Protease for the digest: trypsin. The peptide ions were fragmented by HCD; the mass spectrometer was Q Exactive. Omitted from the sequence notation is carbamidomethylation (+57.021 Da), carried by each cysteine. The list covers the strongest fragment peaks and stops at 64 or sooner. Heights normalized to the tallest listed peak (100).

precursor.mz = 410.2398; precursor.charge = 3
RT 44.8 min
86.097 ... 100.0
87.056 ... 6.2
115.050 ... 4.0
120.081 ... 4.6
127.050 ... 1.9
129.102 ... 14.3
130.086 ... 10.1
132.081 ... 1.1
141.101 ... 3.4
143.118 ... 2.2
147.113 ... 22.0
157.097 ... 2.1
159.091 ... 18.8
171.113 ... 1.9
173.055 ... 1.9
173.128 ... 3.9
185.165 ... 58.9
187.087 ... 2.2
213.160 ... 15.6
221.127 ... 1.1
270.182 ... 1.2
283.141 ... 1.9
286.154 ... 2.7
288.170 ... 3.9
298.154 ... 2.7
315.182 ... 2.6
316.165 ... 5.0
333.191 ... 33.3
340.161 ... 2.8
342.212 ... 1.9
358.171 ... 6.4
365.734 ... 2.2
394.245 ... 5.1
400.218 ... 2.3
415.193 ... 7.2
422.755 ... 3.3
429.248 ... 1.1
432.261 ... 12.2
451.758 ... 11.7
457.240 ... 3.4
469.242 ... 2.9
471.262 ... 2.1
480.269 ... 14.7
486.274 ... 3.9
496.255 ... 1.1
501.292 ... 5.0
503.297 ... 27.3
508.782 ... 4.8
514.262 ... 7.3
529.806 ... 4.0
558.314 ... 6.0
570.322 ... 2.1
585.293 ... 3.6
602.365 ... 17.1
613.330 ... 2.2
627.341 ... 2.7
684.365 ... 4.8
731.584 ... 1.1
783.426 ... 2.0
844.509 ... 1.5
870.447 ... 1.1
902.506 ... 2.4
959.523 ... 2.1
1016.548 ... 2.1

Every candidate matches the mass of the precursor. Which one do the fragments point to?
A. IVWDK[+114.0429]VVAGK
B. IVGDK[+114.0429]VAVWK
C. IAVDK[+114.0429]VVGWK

It's B: IVGDK[+114.0429]VAVWK.

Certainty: firm
Peak annotations: Imm-L/I at 86.097; y1-H2O at 129.102; y1-NH3 at 130.086; int. VA-CO at 143.118; y1 at 147.113; int. VG at 157.097; Imm-W at 159.091; int. VA at 171.113; int. GD at 173.055; a2 at 185.165; b2 at 213.160; b3 at 270.182; int. VW at 286.154; y2-H2O at 315.182; y2-NH3 at 316.165; y2 at 333.191; int. K[+114.0429]V at 342.212; int. DK[+114.0429] at 358.171; int. GDK[+114.0429] at 415.193; y6++ at 422.755; y3 at 432.261; int. DK[+114.0429]V at 457.240; y7-H2O++ at 471.262; y7++ at 480.269; y4-NH3 at 486.274; y4 at 503.297; y8++ at 508.782; int. VGDK[+114.0429] at 514.262; y9++ at 558.314; y5 at 602.365; b5 at 627.341; y6 at 844.509; y7 at 959.523; y8 at 1016.548